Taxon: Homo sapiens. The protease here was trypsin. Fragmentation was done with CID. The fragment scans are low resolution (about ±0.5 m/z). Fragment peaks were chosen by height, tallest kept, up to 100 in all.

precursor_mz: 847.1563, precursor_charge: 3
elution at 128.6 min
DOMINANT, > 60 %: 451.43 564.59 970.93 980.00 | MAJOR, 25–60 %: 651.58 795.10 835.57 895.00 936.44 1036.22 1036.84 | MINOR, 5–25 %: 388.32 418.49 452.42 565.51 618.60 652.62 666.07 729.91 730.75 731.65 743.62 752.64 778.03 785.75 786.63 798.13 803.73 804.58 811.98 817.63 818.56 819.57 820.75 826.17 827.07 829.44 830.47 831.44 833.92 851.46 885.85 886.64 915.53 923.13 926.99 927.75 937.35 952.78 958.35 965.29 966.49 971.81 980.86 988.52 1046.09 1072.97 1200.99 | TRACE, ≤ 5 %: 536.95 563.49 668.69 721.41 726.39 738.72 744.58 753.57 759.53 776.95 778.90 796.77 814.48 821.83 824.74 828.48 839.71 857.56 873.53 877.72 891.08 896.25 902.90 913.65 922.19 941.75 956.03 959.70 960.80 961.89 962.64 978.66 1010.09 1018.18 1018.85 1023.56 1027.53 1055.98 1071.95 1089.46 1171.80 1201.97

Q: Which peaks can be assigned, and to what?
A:
| m/z | ion |
|---|---|
| 418.49 | b1 |
| 451.43 | y1 |
| 452.42 | y1 iso1 |
| 564.59 | y2 |
| 565.51 | y2 iso1 |
| 618.60 | b3 |
| 651.58 | y3 |
| 652.62 | y3 iso1 |
| 731.65 | b4 |
| 752.64 | y4 |
| 753.57 | y4 iso1 |
| 785.75 | b12-H2O²⁺ |
| 851.46 | b13²⁺ |
| 885.85 | b14-H2O²⁺ or b6-NH3 |
| 936.44 | b15-H2O²⁺ |
| 959.70 | b7 |
| 980.00 | b16-H2O²⁺ |
| 1036.22 | b17-H2O²⁺ |

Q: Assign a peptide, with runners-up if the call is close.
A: (tmtpro)-LSLLNGGLQEEELSTSLK(tmtpro)
Confidence in the match: firm, 99%

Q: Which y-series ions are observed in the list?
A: y1, y2, y3 and y4.

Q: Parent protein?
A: Kinesin-like protein KIF20A (KIF20A, O95235), residues 225 to 242.

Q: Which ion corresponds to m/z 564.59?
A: The peak at m/z 564.59 belongs to y2, i.e. the last 2 residues (LK), charge 1+.

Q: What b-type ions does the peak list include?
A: b1, b3, b4, b7 and b13.